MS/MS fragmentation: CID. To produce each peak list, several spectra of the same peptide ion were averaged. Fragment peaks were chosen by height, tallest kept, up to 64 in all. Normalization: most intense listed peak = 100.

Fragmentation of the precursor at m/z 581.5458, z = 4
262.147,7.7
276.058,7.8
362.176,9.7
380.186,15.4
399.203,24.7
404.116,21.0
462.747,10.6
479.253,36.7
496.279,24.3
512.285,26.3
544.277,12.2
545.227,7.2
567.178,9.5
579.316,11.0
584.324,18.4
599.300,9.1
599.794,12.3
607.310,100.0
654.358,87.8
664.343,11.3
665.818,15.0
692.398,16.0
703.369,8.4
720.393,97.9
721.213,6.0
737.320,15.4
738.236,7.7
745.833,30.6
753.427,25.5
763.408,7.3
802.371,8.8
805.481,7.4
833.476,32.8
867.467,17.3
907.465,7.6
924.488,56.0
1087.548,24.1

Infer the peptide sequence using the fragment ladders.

The precursor has m/z 581.5458 and charge 4+, which gives a neutral mass of 2322.154 Da.

Take water plus a proton (19.018) as the start and read the y series from the C-terminus:
y2 262.147: +243.129 = a gap, perhaps D + K, or R + S
y3 399.203: +137.056 = H
y4 512.285: +113.082 = L/I
y6 654.358: +142.073 = maybe A + A
y7 753.427: +99.069 = V
y8 867.467: +114.040 = N
y9 924.488: +57.021 = G
y10 1087.548: +163.060 = Y
How far from the last y ion to MH+? 1235.61 = a gap that this step does not resolve

The b ions, taken from the N-terminus, build up from a proton (1.007):
b(n) 380.186: +379.179 = a gap that this step does not resolve
b(n) 479.253: +99.067 = V
b(n) 607.310: +128.057 = Q
b(n) 720.393: +113.083 = L/I
b(n) 833.476: +113.083 = L/I

Joining the ladders at b 833.476 and y 1087.548: 403.14 = a gap that this step does not resolve

These steps get as far as [379.179 Da]VQLL[403.14 Da]YGNV[142.073 Da]LH[243.129 Da], leaving the gaps open. Mass does not tell L from I, so L stands for either.

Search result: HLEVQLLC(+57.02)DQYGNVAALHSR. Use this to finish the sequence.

379.179 Da is HLE, whose residues add up to 379.186.
403.14 Da is C(+57.02)DQ, whose residues add up to 403.116.
142.073 Da is AA, whose residues add up to 142.074.
243.129 Da is SR, whose residues add up to 243.133.
The whole peptide comes to 2322.154 Da, against 2322.154 measured.

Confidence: 99%
Fragment ions:
262.147  y2
276.058  internal-C(+57.02)D
362.176  b3-18
380.186  b3
399.203  y3
404.116  internal-C(+57.02)DQ
462.747  y9^2
479.253  b4
512.285  y4
544.277  y10^2
567.178  internal-C(+57.02)DQY
579.316  a5
599.300  y11-18^2
599.794  y11-17^2
607.310  b5
654.358  y6
665.818  y12^2
692.398  a6
703.369  b6-17
720.393  b6
737.320  y13-17^2
745.833  y13^2
753.427  y7
802.371  y14^2
805.481  a7
833.476  b7
867.467  y8
907.465  y9-17
924.488  y9
1087.548  y10